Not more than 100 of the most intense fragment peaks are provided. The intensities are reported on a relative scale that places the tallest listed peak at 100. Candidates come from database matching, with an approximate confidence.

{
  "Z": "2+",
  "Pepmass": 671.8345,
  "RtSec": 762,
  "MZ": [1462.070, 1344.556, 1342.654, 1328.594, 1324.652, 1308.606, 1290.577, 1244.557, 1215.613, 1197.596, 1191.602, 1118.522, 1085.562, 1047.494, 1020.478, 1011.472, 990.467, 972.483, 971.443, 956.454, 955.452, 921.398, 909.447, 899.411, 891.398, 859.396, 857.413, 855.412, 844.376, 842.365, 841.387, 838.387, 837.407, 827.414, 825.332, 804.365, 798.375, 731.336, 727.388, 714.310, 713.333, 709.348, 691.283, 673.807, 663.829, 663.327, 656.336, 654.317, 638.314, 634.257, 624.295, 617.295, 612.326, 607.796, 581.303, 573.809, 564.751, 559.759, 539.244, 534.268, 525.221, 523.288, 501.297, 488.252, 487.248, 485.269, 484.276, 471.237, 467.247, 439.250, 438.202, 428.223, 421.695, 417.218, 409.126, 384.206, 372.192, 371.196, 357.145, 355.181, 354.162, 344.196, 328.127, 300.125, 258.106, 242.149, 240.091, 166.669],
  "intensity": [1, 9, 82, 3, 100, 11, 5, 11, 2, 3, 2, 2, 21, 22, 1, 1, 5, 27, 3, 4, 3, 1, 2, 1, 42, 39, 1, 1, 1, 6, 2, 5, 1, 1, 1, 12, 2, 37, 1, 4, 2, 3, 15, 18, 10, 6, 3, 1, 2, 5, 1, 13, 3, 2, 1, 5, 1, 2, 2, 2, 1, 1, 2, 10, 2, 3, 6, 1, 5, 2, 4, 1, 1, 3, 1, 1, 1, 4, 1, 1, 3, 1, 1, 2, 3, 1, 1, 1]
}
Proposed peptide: QELLQNEAQNR [firm]
Modified residues: none; Elemental formula: C54H91N19O21; Backbone bonds with an ion: 8 of 10; Protein: HECT-type E3 ubiquitin transferase (PDIGIT_LOCUS1525, A0A9W4XKK0); Location: 2931-2941; Measured neutral mass: 1341.654 Da
Peak annotations: 417.218 (y3); 488.252 (y4); 617.295 (y5); 731.336 (y6); 859.396 (y7); 972.483 (y8); 1085.562 (y9); 607.796 (y10^2+); 258.106 (b2); 484.276 (b4); 612.326 (b5); 855.412 (b7); 713.333 (y6-H2O); 714.310 (y6-NH3); 841.387 (y7-H2O); 842.365 (y7-NH3); 955.452 (y8-NH3); 354.162 (b3-NH3); 467.247 (b4-NH3); 709.348 (b6-NH3); 837.407 (b7-H2O); 838.387 (b7-NH3); 827.414 (a7); 663.327 (parent-NH3^2+); 1342.654 (parent)

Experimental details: The sample analysed here came from Periconia digitata. Conditions of this sample: strain: Y3 (CNCM I-4278); material: mycelium. Cleaved with trypsin. For these measurements the instrument was timsTOF Pro.